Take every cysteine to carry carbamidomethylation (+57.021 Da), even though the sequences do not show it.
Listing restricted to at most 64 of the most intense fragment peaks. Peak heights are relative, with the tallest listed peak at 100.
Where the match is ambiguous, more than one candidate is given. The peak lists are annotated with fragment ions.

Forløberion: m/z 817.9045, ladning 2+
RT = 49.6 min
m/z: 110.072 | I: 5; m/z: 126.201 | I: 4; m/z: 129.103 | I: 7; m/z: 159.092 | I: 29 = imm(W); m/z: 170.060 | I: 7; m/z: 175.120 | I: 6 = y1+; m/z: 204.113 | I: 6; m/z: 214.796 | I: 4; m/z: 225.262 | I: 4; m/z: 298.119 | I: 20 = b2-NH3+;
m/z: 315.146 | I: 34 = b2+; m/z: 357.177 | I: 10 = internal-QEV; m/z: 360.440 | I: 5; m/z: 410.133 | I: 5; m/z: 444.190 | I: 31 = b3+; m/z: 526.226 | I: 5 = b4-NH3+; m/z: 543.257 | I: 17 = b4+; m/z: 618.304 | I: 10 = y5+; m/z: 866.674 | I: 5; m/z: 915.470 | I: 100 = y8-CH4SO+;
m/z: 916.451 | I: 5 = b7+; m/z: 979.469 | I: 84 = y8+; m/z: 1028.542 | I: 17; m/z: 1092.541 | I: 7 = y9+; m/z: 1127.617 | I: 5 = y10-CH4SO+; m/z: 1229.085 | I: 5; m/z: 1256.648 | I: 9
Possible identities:
  WQEVIPYTPAM[Oxidation]QR	99%
PTMs: oxidation on M11 | Chemical formula: C74H111N19O21S | Calculated mass: 1633.7923 Da | Explained intensity: 81% | Protein: Heme oxygenase 1 (HMOX1, P09601) | Observed mass: 1633.794 Da | Order taken from the database: W1-Q2, P6-Y7, P9-Q12

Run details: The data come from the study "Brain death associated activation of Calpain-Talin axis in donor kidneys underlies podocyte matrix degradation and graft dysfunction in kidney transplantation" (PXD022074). Organism(s): Homo sapiens. The sample: run type: fraction series; material: kidney cortex biopsy, pooled; fraction: gel slice 17. Digest: trypsin. MS instrument: Q Exactive HF.